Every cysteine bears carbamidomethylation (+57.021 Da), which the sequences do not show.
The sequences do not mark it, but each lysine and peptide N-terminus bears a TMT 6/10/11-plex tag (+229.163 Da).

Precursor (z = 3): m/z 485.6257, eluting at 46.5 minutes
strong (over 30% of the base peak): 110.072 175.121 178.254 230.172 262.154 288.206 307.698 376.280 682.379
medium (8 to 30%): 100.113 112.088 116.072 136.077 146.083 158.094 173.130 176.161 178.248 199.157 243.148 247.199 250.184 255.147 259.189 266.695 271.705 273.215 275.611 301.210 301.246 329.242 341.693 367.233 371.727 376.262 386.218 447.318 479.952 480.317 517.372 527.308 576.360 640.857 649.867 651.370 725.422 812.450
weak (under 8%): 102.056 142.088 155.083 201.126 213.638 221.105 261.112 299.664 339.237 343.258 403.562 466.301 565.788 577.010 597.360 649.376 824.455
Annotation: cleaved tag (230.17), Imm-H (110.07), b3(2+) (307.70), y1 (376.28), y2 (447.32), y3 (576.36), precursor-NH3(3+) (479.95), b4-NH3 (725.42), b4(2+) (371.73), b2(2+) (250.18), Imm-R-NH3 (112.09), y5-NH3 (824.46), b3-NH3 (597.36), b1 (343.26), Imm-E (102.06)
Top candidate: LRDQHEAK - almost certain, 99%
Mods: only the fixed ones
Formula: C57[13C]8H109N17[15N]2O18
Precursor error: +10.0 ppm
Bond coverage: 7 of 7
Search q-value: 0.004
Species: Desulfitobacterium hafniense
Measured neutral mass: 1453.855 Da
Order not shown by the fragments: none

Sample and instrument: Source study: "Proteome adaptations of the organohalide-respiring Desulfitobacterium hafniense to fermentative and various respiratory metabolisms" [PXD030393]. The specimen is from Desulfitobacterium hafniense DCB-2. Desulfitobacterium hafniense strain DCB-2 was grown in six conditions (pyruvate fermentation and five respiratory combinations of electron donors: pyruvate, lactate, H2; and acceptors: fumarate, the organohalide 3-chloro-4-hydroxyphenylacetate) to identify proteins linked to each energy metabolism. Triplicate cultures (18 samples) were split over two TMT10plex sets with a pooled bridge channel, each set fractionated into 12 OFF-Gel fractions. Sample conditions: strain: DCB-2; material: cells; extract: OFF-Gel peptide fraction; fraction: 09. The digesting enzyme was trypsin. MS2 spectra: HCD, acquired on Orbitrap Fusion Lumos.